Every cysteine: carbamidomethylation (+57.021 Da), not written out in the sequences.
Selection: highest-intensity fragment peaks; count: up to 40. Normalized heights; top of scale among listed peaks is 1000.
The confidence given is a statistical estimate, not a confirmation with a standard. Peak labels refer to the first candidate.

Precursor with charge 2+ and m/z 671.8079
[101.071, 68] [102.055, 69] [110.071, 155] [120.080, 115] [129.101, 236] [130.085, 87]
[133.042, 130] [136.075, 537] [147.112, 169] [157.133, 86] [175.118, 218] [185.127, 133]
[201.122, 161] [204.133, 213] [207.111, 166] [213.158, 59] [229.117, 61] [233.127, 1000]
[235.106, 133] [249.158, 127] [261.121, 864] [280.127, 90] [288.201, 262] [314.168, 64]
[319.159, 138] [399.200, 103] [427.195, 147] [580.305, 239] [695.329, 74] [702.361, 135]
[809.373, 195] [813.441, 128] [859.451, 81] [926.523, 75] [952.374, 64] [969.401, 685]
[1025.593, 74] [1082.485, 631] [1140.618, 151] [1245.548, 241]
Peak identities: 175.118 -> y1 +R, 288.201 -> y2 +I, 580.305 -> y4 +YE, 695.329 -> y5 +D, 809.373 -> y6 +N, 969.401 -> y7 +C, 1082.485 -> y8 +I, 1245.548 -> y9 +Y, 261.121 -> b2 +PY, 952.374 -> y7-NH3, 233.127 -> a2, 102.055 -> Imm-E, 133.042 -> Imm-C(cam), 136.075 -> Imm-Y
Peptide matches:
* PYICNDYEIR (firm)
Chemical formula: C59H87N15O19S
Calculated mass: 1341.6023 Da
Bond coverage: 8 of 9
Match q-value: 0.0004
Observed mass: 1341.601 Da
Peptide ends: one end was not made by the enzyme

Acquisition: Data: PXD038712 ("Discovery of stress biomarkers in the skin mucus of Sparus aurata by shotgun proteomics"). Origin (species): Sparus aurata. The sample: material: skin mucus; treatment: hypoxia. Proteolysis was carried out with trypsin. Data acquired on Q Exactive.